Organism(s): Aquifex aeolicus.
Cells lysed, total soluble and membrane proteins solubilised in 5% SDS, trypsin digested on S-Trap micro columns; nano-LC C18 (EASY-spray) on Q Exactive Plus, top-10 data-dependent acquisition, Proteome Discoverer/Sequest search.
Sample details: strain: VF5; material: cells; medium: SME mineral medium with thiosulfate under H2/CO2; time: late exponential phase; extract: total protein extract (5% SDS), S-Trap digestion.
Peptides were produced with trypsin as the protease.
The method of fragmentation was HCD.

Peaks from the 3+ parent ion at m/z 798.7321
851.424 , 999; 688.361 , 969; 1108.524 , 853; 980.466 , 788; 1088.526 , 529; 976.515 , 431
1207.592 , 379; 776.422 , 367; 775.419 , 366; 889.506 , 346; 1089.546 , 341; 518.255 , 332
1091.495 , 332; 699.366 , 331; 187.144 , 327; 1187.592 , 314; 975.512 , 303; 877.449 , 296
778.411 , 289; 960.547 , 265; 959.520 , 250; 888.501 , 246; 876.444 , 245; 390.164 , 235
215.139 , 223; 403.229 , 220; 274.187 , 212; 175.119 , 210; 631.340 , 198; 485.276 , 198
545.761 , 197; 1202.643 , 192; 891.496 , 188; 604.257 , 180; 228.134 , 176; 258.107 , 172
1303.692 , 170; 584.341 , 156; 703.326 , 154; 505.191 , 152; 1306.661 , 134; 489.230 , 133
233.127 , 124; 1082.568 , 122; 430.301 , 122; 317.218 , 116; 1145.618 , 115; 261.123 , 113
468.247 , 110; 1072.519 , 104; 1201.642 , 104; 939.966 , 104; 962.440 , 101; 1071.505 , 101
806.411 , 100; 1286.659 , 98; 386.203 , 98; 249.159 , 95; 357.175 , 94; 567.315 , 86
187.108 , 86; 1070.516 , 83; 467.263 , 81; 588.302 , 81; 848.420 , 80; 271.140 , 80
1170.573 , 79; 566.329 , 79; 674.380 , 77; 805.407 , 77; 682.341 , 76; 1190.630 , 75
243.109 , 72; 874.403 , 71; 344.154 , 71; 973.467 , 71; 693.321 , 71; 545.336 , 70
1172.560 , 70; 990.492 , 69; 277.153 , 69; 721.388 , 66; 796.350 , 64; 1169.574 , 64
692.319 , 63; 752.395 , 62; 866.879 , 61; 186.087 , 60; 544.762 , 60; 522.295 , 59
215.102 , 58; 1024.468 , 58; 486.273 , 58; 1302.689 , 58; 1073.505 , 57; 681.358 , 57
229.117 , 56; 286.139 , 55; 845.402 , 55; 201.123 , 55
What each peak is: {"175.119": "y1", "274.187": "y2", "403.229": "y3", "518.255": "y4", "631.340": "y5", "688.361": "y6", "851.424": "y7", "980.466": "y8", "1108.524": "y9", "1207.592": "y10", "1306.661": "y11", "848.420": "y14++", "215.139": "b2", "386.203": "b4", "485.276": "b5", "584.341": "b6", "699.366": "b7", "1088.526": "b10", "1187.592": "b11", "1286.659": "b12", "1091.495": "y9-NH3", "545.761": "y9-H2O++", "467.263": "b5-H2O", "468.247": "b5-NH3", "566.329": "b6-H2O", "567.315": "b6-NH3", "681.358": "b7-H2O", "682.341": "b7-NH3", "778.411": "b8-H2O", "1070.516": "b10-H2O", "1071.505": "b10-NH3", "1169.574": "b11-H2O", "1170.573": "b11-NH3", "187.144": "a2", "187.108": "internal-VD-CO", "201.123": "internal-EV-CO", "215.102": "internal-VD", "228.134": "internal-VQ", "229.117": "internal-EV", "233.127": "internal-PY-CO", "258.107": "internal-QE", "261.123": "internal-PY", "271.140": "internal-GNV", "286.139": "internal-GLD", "357.175": "internal-VQE", "390.164": "internal-PYE", "489.230": "internal-PYEV", "505.191": "internal-DPYE", "588.302": "internal-PYEVV"}
Best candidate: TLGNVVDPYEVVQEYGLDEVR - 0.99
Modifications: none | Formula: C106H164N26O37 | Precursor mass error: -0.3 ppm | Explained intensity: 61% | Bonds covered: 16 of 20 | Protein: Methionine--tRNA ligase (metG, O67298) | Taxon: Aquifex aeolicus
Likely interfering peptide: KDYLGDIAVLTGGQAITEDLGIK, 3+, precursor 797.43. Ions: y3 317.218, y4 430.301, b6 692.319, y7 775.419, b7 805.407, b8 876.444, y8 888.501, b9 975.512, y12 1201.642, y13 1302.689, b13 1303.692